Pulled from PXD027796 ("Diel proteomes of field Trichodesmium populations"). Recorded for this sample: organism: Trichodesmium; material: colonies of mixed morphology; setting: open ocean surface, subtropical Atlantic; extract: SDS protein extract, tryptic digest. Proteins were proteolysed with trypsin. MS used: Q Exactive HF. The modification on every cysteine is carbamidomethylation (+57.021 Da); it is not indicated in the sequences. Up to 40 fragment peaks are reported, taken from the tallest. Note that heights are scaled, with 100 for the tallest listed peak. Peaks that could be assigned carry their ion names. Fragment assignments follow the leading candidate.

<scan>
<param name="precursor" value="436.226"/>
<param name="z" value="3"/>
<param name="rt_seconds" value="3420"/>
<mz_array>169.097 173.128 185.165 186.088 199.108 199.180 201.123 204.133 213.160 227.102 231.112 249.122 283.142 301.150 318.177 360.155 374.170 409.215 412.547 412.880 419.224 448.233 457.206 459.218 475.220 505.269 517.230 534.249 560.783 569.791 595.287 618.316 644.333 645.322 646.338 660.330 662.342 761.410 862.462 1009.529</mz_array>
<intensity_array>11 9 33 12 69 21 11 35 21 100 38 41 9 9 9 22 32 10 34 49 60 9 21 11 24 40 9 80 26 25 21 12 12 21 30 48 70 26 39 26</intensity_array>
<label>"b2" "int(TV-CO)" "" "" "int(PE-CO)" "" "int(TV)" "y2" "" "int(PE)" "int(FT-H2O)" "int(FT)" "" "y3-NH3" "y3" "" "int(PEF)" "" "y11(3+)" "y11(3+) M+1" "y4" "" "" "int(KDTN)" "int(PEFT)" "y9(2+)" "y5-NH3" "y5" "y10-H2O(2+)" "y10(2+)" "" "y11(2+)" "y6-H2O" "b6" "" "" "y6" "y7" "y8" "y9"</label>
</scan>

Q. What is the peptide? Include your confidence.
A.
1. APEFTVKDTNGK (prob. 99%)